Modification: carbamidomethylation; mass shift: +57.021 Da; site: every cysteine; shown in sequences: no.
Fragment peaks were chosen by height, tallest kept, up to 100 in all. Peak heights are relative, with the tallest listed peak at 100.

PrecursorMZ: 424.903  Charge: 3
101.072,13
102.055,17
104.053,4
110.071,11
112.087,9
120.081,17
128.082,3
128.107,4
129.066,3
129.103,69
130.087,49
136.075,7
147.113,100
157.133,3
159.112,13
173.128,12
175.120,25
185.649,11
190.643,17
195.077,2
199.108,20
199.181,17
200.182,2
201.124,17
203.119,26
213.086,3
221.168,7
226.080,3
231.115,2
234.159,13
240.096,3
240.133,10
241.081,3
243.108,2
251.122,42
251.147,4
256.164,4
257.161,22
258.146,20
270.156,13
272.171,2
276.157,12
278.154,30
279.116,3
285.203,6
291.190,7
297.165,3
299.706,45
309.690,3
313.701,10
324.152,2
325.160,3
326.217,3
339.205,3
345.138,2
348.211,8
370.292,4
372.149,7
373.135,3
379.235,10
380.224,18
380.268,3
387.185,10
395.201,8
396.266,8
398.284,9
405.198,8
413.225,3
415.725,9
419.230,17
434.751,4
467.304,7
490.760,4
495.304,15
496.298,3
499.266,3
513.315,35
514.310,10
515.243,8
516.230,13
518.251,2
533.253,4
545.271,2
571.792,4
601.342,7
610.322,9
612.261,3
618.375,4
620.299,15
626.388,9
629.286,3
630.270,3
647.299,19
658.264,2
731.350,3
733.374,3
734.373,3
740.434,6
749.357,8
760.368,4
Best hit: RKLDLNQEEK
Est. probability: 99%
PTMs: none; Molecular formula: C53H93N17O19; Monoisotopic mass: 1271.6834 Da; Protein's organism: Homo sapiens
Marked peaks: immonium Q at 101.072; immonium E at 102.055; immonium R-NH3 at 112.087; y1-H2O at 129.103; y1-NH3 at 130.087; y1 at 147.113; b3-H2O^2 at 190.643; b4^2 at 257.161; y2-H2O at 258.146; y2 at 276.157; b2 at 285.203; b5^2 at 313.701; y5^2 at 324.152; a3 at 370.292; int(NQE) at 372.149; y3-H2O at 387.185; b3 at 398.284; y3 at 405.198; precursor-NH3^3 at 419.230; b7^2 at 434.751; b8-NH3^2 at 490.760; b4-H2O at 495.304; b8^2 at 499.266; b4 at 513.315; y4-H2O at 515.243; y4-NH3 at 516.230; y4 at 533.253; b5 at 626.388; y5-H2O at 629.286; y5-NH3 at 630.270; y5 at 647.299; b6 at 740.434

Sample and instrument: The sample was sourced from Homo sapiens. The protease here was trypsin. Ions fragmented via HCD.